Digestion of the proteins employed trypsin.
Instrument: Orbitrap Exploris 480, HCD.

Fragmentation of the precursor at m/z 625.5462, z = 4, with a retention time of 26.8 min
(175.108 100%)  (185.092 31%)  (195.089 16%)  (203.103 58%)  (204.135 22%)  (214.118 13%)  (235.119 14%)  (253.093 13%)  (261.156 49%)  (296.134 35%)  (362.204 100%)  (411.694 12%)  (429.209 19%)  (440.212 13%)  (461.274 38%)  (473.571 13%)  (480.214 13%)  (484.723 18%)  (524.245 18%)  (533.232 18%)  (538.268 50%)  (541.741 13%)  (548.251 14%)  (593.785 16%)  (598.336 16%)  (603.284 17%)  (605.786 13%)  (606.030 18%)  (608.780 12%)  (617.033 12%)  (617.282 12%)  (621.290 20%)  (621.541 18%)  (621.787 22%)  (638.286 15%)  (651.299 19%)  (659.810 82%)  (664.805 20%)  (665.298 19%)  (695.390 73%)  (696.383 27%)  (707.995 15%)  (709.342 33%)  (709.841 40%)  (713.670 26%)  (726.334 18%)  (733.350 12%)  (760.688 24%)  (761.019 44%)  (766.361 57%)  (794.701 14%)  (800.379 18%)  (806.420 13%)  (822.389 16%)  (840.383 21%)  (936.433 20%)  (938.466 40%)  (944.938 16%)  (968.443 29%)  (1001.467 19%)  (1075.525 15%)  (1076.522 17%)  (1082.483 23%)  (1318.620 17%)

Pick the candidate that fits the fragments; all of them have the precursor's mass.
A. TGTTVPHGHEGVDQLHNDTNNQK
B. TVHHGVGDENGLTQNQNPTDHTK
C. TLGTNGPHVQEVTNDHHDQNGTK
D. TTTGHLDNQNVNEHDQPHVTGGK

Answer: D

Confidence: 99%
Marked peaks: a_2 (175.108); b_2-18 (185.092); internal GH (195.089); b_2 (203.103); y_2 (204.135); internal NV (214.118); internal PH (235.119); internal HD (253.093); y_3 (261.156); internal TGH (296.134); y_4 (362.204); b_8-18^2+ (411.694); y_12^3+ (440.212); y_5 (461.274); b_5-18 (480.214); b_9^2+ (484.723); b_10-17^2+ (533.232); y_10^2+ (538.268); b_10^2+ (541.741); y_11-18^2+ (593.785); y_6 (598.336); precursor-17^4+ (621.290); precursor-17^4+ isotope (621.541); precursor-17^4+ 2nd isotope (621.787); y_12-17^2+ (651.299); y_12^2+ (659.810); y_7 (695.390); y_13^2+ (709.342); y_13^2+ isotope (709.841); y_19^3+ (713.670); b_7 (726.334); y_14^2+ (766.361); y_8-17 (806.420); b_8-18 (822.389); b_8 (840.383); y_17-17^2+ (936.433); y_9 (938.466); y_17^2+ (944.938); b_9 (968.443); y_18^2+ (1001.467); y_10 (1075.525); y_10 isotope (1076.522); b_10 (1082.483); y_12 (1318.620)